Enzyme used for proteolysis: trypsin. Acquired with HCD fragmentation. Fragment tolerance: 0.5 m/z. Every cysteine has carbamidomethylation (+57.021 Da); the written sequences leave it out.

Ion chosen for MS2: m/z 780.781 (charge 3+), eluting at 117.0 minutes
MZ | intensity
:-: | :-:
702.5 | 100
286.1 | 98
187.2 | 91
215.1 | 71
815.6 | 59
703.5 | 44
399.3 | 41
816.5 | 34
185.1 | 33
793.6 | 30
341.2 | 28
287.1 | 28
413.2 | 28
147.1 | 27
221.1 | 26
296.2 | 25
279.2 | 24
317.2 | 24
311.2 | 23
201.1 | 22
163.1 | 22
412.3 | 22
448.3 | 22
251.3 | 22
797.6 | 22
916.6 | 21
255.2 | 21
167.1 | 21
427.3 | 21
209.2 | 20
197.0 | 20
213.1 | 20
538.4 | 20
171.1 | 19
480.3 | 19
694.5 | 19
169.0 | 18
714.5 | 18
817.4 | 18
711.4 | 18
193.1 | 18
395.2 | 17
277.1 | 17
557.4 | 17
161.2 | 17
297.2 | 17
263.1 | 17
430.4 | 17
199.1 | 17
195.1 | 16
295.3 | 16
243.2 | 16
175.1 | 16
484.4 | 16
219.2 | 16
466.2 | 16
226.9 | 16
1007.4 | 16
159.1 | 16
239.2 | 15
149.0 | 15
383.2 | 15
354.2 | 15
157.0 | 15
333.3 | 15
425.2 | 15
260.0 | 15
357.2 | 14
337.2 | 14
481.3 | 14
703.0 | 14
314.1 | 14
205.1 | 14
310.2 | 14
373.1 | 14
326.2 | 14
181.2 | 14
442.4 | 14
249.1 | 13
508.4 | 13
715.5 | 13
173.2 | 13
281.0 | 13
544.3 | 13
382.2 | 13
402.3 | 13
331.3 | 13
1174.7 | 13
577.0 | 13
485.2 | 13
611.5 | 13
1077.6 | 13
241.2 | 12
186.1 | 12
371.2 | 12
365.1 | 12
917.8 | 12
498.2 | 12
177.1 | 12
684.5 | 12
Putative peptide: DVALVLTVLLEEETLGTNLGLK (prob. 0.99)
Explained intensity: 34%
Bond coverage: 13 of 21
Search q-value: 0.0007
Measured neutral mass: 2339.321 Da
Stretches of unproven order: D1-V2, T7-E11, G16-T17, G20-L21
Matched peaks:
702.5 y7
286.1 b3
187.2 a2
215.1 b2
815.6 y8
399.3 b4
816.5 y8 iso1
413.2 y4-NH3
147.1 y1
317.2 y3
412.3 y4-H2O
916.6 y9
197.0 b2-H2O
430.4 y4
243.2 y2-NH3
544.3 y5
1174.7 y11
611.5 b6
498.2 b5